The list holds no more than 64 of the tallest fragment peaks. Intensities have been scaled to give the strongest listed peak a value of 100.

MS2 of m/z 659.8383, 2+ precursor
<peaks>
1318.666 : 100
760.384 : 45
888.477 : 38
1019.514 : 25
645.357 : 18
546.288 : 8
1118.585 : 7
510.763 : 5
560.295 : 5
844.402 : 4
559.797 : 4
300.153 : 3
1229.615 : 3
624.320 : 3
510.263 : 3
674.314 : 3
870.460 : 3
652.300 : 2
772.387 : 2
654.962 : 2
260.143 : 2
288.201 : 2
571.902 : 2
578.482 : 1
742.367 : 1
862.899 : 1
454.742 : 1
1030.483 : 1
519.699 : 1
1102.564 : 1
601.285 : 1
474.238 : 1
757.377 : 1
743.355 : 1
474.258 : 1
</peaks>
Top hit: AEVMKDVEELR
How sure: 0.99
Not ruled out: none
PTMs: none; Molecular formula: C55H95N15O20S; Mass error: +1.7 ppm; Matched intensity: 91%
Ions assigned:
<peaks>
1318.666 : 100 "precursor"
760.384 : 45 "y6"
888.477 : 38 "y7"
1019.514 : 25 "y8"
645.357 : 18 "y5"
546.288 : 8 "y4"
1118.585 : 7 "y9"
510.763 : 5 "?"
560.295 : 5 "y9++ M+1"
844.402 : 4 "?"
559.797 : 4 "y9++"
300.153 : 3 "b3"
1229.615 : 3 "y10-H2O"
624.320 : 3 "y10++"
510.263 : 3 "y8++"
674.314 : 3 "b6"
870.460 : 3 "y7-H2O"
652.300 : 2 "?"
772.387 : 2 "?"
654.962 : 2 "?"
260.143 : 2 "MK internal"
288.201 : 2 "y2"
571.902 : 2 "?"
578.482 : 1 "?"
742.367 : 1 "y6-H2O"
862.899 : 1 "?"
454.742 : 1 "?"
1030.483 : 1 "?"
519.699 : 1 "?"
1102.564 : 1 "?"
601.285 : 1 "?"
474.238 : 1 "VMKD internal"
757.377 : 1 "?"
743.355 : 1 "y6-NH3"
474.258 : 1 "?"
</peaks>

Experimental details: The peptides come from proteins digested with trypsin. The peptides were measured on timsTOF Pro.